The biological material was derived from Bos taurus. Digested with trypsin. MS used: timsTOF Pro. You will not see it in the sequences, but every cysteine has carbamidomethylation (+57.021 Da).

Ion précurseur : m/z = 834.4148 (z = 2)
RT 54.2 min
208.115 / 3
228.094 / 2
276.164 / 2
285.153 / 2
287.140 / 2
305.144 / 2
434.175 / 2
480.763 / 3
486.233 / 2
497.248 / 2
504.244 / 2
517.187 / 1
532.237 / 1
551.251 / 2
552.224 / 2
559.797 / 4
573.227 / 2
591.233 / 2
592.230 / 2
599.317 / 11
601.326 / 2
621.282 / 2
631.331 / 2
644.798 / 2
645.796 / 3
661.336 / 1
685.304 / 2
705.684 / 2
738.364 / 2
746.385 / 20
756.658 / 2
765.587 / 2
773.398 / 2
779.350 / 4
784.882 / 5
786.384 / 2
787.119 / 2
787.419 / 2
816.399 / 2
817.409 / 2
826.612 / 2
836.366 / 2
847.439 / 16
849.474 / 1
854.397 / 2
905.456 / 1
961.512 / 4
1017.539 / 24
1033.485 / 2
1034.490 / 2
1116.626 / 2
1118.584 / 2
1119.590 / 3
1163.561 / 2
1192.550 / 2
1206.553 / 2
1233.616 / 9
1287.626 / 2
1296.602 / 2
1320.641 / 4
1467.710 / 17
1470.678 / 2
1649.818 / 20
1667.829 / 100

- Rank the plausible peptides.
  VTFSDTGITFHSVTR (confidence 0.99)

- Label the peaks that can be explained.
  y2 276.164
y5 599.317
y6 746.385
y7 847.439
y8^2 480.763
y9 1017.539
y10 1118.584
y10^2 559.797
y11 1233.616
y12 1320.641
y13 1467.710
y14^2 784.882
b5-H2O 532.237
b14-H2O^2 738.364
precursor 1667.829